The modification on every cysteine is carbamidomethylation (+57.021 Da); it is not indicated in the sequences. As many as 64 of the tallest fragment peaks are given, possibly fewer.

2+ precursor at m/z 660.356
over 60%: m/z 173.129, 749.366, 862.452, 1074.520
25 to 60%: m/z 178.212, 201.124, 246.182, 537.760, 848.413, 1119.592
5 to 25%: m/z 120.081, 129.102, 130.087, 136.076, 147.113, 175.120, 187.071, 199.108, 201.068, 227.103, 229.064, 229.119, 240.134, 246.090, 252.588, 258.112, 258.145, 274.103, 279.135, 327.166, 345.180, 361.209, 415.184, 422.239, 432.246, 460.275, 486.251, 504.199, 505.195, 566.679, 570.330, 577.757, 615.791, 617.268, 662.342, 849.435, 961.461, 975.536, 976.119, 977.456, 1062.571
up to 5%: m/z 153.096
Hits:
1) SLGSLLSSDVDVK	99%
Modified residues: none
Formula: C56H98N14O22
Calculated monoisotopic mass: 1318.6980 Da
Cleavages seen: 10 of 12
Precursor neutral mass: 1318.697 Da
Matched peaks:
129.10: y1-18
130.09: y1-17
147.11: y1
173.13: a2
201.12: b2
240.13: b3-18
246.18: y2
258.15: b3
327.17: b4-18
345.18: b4
361.21: y3
460.28: y4
662.34: y6
749.37: y7
862.45: y8
975.54: y9
1062.57: y10
1119.59: y11

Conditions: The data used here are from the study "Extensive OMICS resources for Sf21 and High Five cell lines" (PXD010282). Organisms in this study: Spodoptera frugiperda and Trichoplusia ni. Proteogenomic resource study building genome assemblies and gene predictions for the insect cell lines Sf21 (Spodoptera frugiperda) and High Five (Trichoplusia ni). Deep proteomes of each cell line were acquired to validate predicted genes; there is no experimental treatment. Recorded for this sample: strain: High Five; material: cells; extract: tryptic peptides, high pH reversed-phase prefractionated; method: MaxQuant Andromeda peak list, HCD FTMS. The proteins had been digested by trypsin. The peak lists were processed by MaxQuant, which moves fragments of known charge to their 1+ m/z.